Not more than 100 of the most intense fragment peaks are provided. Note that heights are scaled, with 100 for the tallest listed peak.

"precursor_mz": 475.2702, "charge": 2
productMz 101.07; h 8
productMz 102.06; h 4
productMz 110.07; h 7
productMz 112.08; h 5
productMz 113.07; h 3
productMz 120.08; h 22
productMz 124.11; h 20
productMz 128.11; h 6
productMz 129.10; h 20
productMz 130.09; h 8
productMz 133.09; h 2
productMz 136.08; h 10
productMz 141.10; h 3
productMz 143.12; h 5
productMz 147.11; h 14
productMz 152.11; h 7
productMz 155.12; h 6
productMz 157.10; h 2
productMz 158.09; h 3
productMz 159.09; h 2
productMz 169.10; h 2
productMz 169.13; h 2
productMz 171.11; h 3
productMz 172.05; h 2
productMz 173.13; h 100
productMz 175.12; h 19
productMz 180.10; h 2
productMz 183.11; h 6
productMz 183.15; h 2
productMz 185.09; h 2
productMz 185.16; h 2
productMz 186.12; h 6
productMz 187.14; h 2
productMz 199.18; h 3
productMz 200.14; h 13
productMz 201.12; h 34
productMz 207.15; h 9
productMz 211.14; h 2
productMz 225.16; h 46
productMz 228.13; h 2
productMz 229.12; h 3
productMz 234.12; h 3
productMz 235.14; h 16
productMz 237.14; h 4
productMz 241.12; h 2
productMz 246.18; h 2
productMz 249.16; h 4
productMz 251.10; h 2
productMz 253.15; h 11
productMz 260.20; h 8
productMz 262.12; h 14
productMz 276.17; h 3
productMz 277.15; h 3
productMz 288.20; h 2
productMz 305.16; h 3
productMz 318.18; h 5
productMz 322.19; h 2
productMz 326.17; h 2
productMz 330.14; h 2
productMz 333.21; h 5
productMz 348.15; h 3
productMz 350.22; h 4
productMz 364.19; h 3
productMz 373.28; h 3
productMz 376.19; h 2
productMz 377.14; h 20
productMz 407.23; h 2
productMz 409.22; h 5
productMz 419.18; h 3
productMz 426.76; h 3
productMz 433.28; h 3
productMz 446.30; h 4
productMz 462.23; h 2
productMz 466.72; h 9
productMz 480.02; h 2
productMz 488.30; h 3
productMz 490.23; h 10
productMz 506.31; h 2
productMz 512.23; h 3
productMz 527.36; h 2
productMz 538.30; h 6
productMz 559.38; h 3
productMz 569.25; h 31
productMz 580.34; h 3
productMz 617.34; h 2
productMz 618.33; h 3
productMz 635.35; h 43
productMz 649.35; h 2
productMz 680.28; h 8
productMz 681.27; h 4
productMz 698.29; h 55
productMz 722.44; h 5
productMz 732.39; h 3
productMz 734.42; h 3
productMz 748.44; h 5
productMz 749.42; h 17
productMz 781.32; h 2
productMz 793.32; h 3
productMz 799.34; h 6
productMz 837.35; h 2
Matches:
#1 TVNFDIIK (prob. 0.99)
PTMs: none; Chemical formula: C44H72N10O13; Theoretical neutral mass: 948.5280 Da; Explained intensity: 33%; Backbone bonds with an ion: 5 of 7; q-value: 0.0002; Protein match: Origin recognition complex subunit 5 (ORC5, O43913); Position in protein: 422-429; Species: Homo sapiens; Precursor neutral mass: 948.526 Da
Assignments: 120.08 is Imm-F, 129.10 is y1-H2O, 130.09 is y1-NH3, 147.11 is y1, 173.13 is a2, 183.11 is b2-H2O, 201.12 is b2, 260.20 is y2, 373.28 is y3, 376.19 is int(FDI), 377.14 is int(NFD), 462.23 is b4, 488.30 is y4, 490.23 is int(NFDI), 732.39 is y6-NH3, 749.42 is y6
Apparently also in the isolation window: NLYIISVK, 2+, precursor 475.29. Ions: 228.13 is b2, 246.18 is y2, 333.21 is y3, 446.30 is y4, 559.38 is y5, 722.44 is y6

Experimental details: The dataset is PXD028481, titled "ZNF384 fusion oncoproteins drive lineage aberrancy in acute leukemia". The specimen is from Homo sapiens. RIME: chromatin immunoprecipitation on beads, overnight on-bead trypsin digestion plus a second 4 h digest, C18 cleanup; Dionex Ultimate 3000 UHPLC with Q Exactive, top-10 DDA HCD. Recorded for this sample: extract: RIME chromatin immunoprecipitation. Enzyme used for proteolysis: trypsin. For these measurements the instrument was Q Exactive and fragmentation was done by HCD.